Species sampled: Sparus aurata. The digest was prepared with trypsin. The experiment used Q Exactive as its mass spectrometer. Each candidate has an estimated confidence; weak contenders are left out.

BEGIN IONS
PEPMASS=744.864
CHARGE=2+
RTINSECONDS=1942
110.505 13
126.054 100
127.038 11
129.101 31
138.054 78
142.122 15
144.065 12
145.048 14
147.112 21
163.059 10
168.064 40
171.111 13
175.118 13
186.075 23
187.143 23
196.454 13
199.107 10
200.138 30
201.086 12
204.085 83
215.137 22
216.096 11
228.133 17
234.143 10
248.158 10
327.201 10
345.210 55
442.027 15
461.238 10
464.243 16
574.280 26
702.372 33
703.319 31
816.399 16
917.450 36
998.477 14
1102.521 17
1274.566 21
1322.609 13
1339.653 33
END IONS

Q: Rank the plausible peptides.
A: LTGDGQTIEGGDPTK
P(correct): 99%

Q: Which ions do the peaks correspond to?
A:
m/z 147.112: y1 +K
m/z 248.158: y2 +T
m/z 345.210: y3 +P
m/z 574.280: y6 +GGD
m/z 703.319: y7 +E
m/z 816.399: y8 +I
m/z 917.450: y9 +T
m/z 1102.521: y11 +GQ
m/z 1274.566: y13 +GD
m/z 215.137: b2 +LT
m/z 129.101: y1-H2O
m/z 327.201: y3-H2O
m/z 187.143: a2

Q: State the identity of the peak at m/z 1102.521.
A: The m/z 1102.521 peak is y11, meaning the last 11 residues (GQTIEGGDPTK), charge 1+.

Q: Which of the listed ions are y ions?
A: y1, y2, y3, y6, y7, y8, y9, y11 and y13.

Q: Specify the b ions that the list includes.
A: b2.